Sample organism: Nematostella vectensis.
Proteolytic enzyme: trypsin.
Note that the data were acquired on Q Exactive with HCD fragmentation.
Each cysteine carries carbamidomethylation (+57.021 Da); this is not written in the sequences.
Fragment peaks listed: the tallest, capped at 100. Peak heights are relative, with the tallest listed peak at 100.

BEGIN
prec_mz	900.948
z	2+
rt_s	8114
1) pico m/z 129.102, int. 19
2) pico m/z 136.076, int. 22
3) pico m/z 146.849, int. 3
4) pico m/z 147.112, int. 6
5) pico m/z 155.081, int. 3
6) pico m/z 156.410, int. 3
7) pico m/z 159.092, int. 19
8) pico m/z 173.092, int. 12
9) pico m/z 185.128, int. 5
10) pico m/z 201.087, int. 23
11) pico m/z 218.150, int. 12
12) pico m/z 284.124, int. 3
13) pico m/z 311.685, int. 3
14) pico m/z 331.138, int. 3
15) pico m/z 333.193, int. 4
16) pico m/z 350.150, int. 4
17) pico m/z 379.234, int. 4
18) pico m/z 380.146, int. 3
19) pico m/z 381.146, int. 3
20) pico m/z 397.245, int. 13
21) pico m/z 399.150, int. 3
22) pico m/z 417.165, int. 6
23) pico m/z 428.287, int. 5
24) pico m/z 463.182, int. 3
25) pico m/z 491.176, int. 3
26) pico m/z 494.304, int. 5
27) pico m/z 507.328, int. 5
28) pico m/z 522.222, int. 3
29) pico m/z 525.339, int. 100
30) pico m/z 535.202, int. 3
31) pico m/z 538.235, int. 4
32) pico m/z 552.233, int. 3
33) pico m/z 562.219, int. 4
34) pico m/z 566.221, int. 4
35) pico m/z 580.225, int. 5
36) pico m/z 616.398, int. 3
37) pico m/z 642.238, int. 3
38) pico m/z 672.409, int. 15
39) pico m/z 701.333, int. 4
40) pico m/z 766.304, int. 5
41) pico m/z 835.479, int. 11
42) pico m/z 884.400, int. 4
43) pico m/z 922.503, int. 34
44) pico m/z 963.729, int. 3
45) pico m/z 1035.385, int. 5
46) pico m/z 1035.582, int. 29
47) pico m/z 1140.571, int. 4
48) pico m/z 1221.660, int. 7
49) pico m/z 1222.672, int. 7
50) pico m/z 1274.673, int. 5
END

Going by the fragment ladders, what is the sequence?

The neutral mass is 1799.881 Da for the 2+ precursor at m/z 900.948.

y series (read from the C-terminus; start 19.018, water plus a proton):
y1 147.112: +128.094 = K
y2 218.150: +71.038 = A
y4 428.287: +210.137 = tentatively L/I + P, order unknown
y5 525.339: +97.052 = P
y6 672.409: +147.070 = F
y7 835.479: +163.070 = Y
y8 922.503: +87.024 = S
y9 1035.582: +113.079 = L/I
y10 1221.660: +186.078 = W
What is left from the last y ion to MH+: 579.23 = a gap that this step does not resolve

Stepping through the b ions from the N-terminus, beginning from a proton (1.007):
b2 201.087: +200.080 = tentatively A + E, order unknown
b4 417.165: +216.078 = tentatively D + T, or E + S, order unknown
b5 580.225: +163.060 = Y
b6 766.304: +186.079 = W

So far the sequence reads [gap 200.080][gap 216.078]YWLSYFP[gap 210.137]AK, with masses in place of the unread parts. Any L could be I.

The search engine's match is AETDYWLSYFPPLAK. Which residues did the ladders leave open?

AE weighs 200.080, for the gap of 200.080.
TD weighs 216.075, for the gap of 216.078.
PL weighs 210.137, for the gap of 210.137.
Calculated mass 1799.877 Da; observed 1799.881 Da.

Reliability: 99%
Marked peaks: [(147.11, "y1"), (218.15, "y2"), (428.29, "y4"), (525.34, "y5"), (672.41, "y6"), (835.48, "y7"), (922.50, "y8"), (1035.58, "y9"), (1221.66, "y10"), (201.09, "b2"), (417.17, "b4"), (580.23, "b5"), (766.30, "b6"), (129.10, "y1-H2O"), (284.12, "b3-H2O"), (399.15, "b4-H2O"), (562.22, "b5-H2O"), (173.09, "a2"), (552.23, "a5"), (185.13, "internal LA"), (350.15, "internal YW"), (379.23, "internal PPLA"), (380.15, "internal TDY"), (566.22, "internal TDYW"), (136.08, "immonium Y"), (159.09, "immonium W"), (1222.67, "y10 isotope")]